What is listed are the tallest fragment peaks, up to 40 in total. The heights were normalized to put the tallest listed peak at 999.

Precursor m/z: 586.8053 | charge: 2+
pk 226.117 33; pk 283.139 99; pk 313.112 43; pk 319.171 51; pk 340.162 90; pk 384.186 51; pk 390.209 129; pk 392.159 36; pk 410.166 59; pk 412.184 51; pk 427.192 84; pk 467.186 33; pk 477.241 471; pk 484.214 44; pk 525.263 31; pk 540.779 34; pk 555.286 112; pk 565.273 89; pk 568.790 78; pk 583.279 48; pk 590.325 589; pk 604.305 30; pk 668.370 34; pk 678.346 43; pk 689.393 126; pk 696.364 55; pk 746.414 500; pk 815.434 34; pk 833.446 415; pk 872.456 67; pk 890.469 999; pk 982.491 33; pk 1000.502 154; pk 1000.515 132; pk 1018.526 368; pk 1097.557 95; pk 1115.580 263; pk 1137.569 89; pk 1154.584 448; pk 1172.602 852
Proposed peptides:
#1 GPQGSGVISAGSR (99%)
Modifications: none | Error: +1.3 ppm | Bond coverage: 10 of 12 | Source protein: Parvulin-like PPIase (CCNA_01971, A0A0H3C975)
Annotated peaks: [(226.117, "internal PQ"), (283.139, "b3"), (319.171, "y3"), (340.162, "b4"), (390.209, "y4"), (410.166, "b5-NH3"), (427.192, "b5"), (467.186, "b6-NH3"), (477.241, "y5"), (484.214, "b6"), (555.286, "a7"), (565.273, "b7-H2O"), (583.279, "b7"), (590.325, "y6"), (668.370, "a8"), (689.393, "y7"), (696.364, "b8"), (746.414, "y8"), (815.434, "y9-H2O"), (833.446, "y9"), (872.456, "y10-H2O"), (890.469, "y10"), (1000.515, "y11-H2O"), (1018.526, "y11"), (1115.580, "y12"), (1172.602, "precursor")]

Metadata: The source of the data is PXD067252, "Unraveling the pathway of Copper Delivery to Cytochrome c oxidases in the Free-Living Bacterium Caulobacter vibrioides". Sample origin: Caulobacter vibrioides NA1000. Sample conditions: strain: NA1000; material: whole cells. Proteolysis was carried out with trypsin. Instrument: timsTOF Pro.